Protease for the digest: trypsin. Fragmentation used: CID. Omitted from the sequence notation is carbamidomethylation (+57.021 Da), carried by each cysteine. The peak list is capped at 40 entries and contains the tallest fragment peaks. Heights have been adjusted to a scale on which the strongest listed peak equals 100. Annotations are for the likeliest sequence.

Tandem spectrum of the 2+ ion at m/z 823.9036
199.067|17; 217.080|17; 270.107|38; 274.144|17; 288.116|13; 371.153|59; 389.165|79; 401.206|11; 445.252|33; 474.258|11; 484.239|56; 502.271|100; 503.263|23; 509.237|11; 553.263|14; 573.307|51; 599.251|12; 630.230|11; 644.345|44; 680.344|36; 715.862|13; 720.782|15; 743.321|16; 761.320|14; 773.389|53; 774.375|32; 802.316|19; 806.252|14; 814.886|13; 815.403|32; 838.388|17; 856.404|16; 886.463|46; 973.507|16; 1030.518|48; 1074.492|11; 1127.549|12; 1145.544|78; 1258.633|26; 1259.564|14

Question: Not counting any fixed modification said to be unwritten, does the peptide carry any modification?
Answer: No, none to report.

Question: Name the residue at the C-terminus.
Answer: Arginine [R].

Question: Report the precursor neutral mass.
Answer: Neutral mass = 2 × (m/z − 1.00728) = 1645.793 Da.

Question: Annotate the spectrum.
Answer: 217.08 (b2), 270.11 (b3-18), 288.12 (b3), 371.15 (b4-18), 389.17 (b4), 445.25 (y4), 484.24 (b5-18), 502.27 (y5), 573.31 (y6), 644.35 (y7), 680.34 (y14^2), 715.86 (y15^2), 743.32 (b8-18), 761.32 (b8), 773.39 (y8), 814.89 (p-18^2), 815.40 (p-17^2), 856.40 (b9-18), 886.46 (y9), 973.51 (y10), 1030.52 (y11), 1074.49 (b11), 1127.55 (y12-18), 1145.54 (b12), 1258.63 (y13), 1259.56 (b14)

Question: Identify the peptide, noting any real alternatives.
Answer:
1. DTATIDGSLEAAGGNVR (0.99)

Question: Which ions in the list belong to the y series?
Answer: y4, y5, y6, y7, y8, y9, y10, y11, y13, y14 and y15.

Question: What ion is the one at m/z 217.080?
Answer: That peak, m/z 217.080, is b2: the first 2 residues (DT), charge 1+.

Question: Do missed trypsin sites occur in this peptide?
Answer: There are none.

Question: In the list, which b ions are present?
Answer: b2, b3, b4, b8, b11, b12 and b14.